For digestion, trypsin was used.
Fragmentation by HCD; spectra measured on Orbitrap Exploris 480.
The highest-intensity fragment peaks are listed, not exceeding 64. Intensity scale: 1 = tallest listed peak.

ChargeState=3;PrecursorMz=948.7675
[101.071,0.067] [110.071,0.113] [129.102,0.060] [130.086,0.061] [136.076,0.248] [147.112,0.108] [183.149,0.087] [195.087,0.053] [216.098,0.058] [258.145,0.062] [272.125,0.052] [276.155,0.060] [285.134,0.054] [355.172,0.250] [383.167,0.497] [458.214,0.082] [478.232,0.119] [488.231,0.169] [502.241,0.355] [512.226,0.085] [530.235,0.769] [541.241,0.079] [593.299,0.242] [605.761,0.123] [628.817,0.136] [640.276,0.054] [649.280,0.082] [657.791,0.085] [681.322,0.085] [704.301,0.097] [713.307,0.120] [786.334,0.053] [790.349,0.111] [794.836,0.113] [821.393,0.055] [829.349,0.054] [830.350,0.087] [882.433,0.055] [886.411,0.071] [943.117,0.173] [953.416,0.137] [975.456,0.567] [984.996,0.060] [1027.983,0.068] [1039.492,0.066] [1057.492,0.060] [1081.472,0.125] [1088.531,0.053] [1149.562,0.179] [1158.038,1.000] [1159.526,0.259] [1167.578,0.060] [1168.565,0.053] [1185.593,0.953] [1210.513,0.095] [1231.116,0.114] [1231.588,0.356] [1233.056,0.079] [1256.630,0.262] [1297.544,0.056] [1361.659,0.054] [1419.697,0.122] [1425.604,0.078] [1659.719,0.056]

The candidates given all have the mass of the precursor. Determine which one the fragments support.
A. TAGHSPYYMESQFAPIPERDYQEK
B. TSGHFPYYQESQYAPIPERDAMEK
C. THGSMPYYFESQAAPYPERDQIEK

The answer is TSGHFPYYQESQYAPIPERDAMEK, option B. Matched b and y ions stand at 2 for A, 28 for B and 4 for C.

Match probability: 99%
Peaks accounted for: 101.071 immonium Q, 110.071 immonium H, 129.102 y1-H2O, 130.086 y1-NH3, 136.076 immonium Y, 147.112 y1, 195.087 int(GH), 216.098 int(SQ), 258.145 y2-H2O, 276.155 y2, 285.134 int(HF), 355.172 a4, 383.167 b4, 478.232 y4, 488.231 y8²⁺, 502.241 a5, 512.226 b5-H2O, 530.235 b5, 541.241 b9²⁺, 593.299 y10²⁺, 605.761 b10²⁺, 628.817 y11²⁺, 640.276 b11-H2O²⁺, 649.280 b11²⁺, 704.301 b12-H2O²⁺, 713.307 b12²⁺, 786.334 b13-NH3²⁺, 790.349 b7, 794.836 b13²⁺, 830.350 b14²⁺, 953.416 b8, 975.456 y8, 1027.983 y17²⁺, 1081.472 b9, 1088.531 y9, 1158.038 y19²⁺, 1167.578 y10-H2O, 1168.565 y10-NH3, 1185.593 y10, 1210.513 b10, 1256.630 y11, 1297.544 b11, 1419.697 y12, 1425.604 b12, 1659.719 b14